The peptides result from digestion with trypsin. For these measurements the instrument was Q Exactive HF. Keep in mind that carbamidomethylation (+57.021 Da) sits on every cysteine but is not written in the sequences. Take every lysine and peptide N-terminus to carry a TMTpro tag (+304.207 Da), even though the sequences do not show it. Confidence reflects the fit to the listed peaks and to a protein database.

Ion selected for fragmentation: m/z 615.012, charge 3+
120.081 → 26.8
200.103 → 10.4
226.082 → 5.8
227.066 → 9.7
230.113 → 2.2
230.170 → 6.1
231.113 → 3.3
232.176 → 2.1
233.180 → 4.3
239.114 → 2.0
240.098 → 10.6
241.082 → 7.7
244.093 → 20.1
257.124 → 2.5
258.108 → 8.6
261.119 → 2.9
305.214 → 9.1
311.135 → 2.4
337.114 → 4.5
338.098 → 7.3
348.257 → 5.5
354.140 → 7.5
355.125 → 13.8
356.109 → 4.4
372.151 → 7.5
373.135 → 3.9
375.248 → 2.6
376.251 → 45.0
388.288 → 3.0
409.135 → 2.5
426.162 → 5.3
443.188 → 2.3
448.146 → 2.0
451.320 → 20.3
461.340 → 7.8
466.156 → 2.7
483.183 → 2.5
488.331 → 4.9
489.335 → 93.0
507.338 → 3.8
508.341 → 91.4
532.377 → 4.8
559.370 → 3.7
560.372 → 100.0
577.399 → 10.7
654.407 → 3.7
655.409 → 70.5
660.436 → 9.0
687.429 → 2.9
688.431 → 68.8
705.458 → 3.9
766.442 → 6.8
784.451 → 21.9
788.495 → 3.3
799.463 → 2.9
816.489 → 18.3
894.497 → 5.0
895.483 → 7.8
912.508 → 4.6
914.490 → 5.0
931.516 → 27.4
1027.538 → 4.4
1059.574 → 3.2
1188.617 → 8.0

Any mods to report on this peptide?
None.

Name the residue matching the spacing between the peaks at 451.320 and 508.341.
The spacing of 57.021 matches glycine (G), whose residue mass is 57.021.

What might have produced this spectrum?
AIAQQDQEFGK
Confidence in the match: 99%

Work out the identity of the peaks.
451.320 y1; 508.341 y2; 655.409 y3; 784.451 y4; 912.508 y5; 1027.538 y6; 376.251 b1; 489.335 b2; 560.372 b3; 688.431 b4; 816.489 b5; 931.516 b6; 1059.574 b7; 1188.617 b8; 766.442 y4-H2O; 894.497 y5-H2O; 895.483 y5-NH3; 799.463 b5-NH3; 914.490 b6-NH3; 348.257 a1; 461.340 a2; 532.377 a3; 660.436 a4; 788.495 a5; 200.103 internal-AQ; 230.113 internal-QE-CO; 240.098 internal-QE-H2O; 244.093 internal-QD; 257.124 internal-QQ; 258.108 internal-QE; 355.125 internal-DQE-H2O; 372.151 internal-QQD; 373.135 internal-DQE; 443.188 internal-AQQD; 120.081 imm. F; 305.214 tag ion

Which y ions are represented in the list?
y1, y2, y3, y4, y5 and y6.

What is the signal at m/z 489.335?
It is b2 at m/z 489.335: the first 2 residues (AI), charge 1+.

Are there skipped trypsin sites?
It has none.